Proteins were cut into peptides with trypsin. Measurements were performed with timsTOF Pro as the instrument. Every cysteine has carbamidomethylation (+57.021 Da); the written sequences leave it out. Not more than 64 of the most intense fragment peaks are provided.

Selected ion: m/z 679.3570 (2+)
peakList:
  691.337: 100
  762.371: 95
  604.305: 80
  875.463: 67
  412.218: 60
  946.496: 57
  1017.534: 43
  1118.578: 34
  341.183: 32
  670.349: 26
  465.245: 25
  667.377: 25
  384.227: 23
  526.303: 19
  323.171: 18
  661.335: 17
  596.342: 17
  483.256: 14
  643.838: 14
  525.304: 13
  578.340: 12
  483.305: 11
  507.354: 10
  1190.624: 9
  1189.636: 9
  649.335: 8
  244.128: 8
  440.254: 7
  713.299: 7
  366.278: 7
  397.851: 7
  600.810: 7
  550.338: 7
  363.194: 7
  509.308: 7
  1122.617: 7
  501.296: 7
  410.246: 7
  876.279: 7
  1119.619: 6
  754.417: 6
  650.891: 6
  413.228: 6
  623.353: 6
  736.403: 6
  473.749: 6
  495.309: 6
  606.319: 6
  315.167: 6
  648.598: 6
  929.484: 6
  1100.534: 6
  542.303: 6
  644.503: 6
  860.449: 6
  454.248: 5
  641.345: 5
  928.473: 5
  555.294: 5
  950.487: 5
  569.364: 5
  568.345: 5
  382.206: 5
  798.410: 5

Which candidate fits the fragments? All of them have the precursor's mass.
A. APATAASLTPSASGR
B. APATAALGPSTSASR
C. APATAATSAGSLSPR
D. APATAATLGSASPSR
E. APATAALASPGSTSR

The answer is E. Matched b and y ions by option: 10 for A, 12 for B, 10 for C, 13 for D and 16 for E.

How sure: 0.99
What each peak is:
* 691.337 = y7
* 762.371 = y8
* 604.305 = y6
* 875.463 = y9
* 412.218 = b5
* 946.496 = y10
* 1017.534 = y11
* 1118.578 = y12
* 341.183 = b4
* 670.349 = precursor-H2O++
* 465.245 = b6-H2O
* 667.377 = b8
* 384.227 = a5
* 323.171 = b4-H2O
* 596.342 = b7
* 483.256 = b6
* 643.838 = y14++
* 525.304 = internal PATAAL
* 244.128 = internal ATA
* 363.194 = y3
* 754.417 = b9
* 736.403 = b9-H2O
* 473.749 = y10++
* 315.167 = internal ATAA
* 929.484 = y10-H2O isotope
* 928.473 = y10-H2O
* 568.345 = a7